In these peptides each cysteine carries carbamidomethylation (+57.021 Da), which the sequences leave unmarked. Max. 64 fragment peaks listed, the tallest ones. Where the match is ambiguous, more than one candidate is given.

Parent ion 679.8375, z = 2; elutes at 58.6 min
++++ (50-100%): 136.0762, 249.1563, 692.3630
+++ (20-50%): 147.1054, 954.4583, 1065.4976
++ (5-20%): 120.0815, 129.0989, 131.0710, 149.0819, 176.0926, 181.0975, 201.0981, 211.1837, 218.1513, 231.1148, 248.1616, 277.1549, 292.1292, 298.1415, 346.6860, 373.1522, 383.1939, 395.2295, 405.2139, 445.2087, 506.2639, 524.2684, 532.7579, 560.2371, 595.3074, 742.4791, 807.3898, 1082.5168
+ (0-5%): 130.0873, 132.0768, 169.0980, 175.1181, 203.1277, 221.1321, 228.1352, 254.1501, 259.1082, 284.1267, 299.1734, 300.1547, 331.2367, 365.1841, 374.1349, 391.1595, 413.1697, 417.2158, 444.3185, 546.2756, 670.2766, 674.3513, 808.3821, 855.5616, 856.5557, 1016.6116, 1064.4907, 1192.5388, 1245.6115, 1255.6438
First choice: LYQFDPAEFTK
Match confidence: secure, 99%
Next best: n/a
Modified residues: none
Molecular formula: C65H91N13O19
Share of listed intensity explained: 61%
Cleavages seen: 8 of 10
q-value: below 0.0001
Species: Brucella abortus
Order not shown by the fragments: L1-Y2, T10-K11
Peaks accounted for:
120.0815  immonium F
130.0873  y1-NH3
136.0762  immonium Y
169.0980  int PA
248.1616  y2
277.1549  b2
284.1267  int DPA
292.1292  int YQ
298.1415  int PAE
346.6860  y6++
391.1595  int QFD
395.2295  y3
405.2139  b3
413.1697  int DPAE
445.2087  int PAEF
506.2639  y4-H2O
524.2684  y4
532.7579  y9-H2O++
595.3074  y5
674.3513  y6-H2O
692.3630  y6
807.3898  y7
954.4583  y8
1065.4976  y9-NH3
1082.5168  y9
Likely co-fragmented peptide: INNCLGQILLAK (2+), giving y2 218.1513, b2 228.1352, y3 331.2367, y4 444.3185, y7 742.4791, y8 855.5616

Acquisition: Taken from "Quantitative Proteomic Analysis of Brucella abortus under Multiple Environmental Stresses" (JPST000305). Taxonomy: Brucella abortus. The sample: strain: 104-M; material: cells. The proteins were cleaved with trypsin. These spectra were measured on Q Exactive.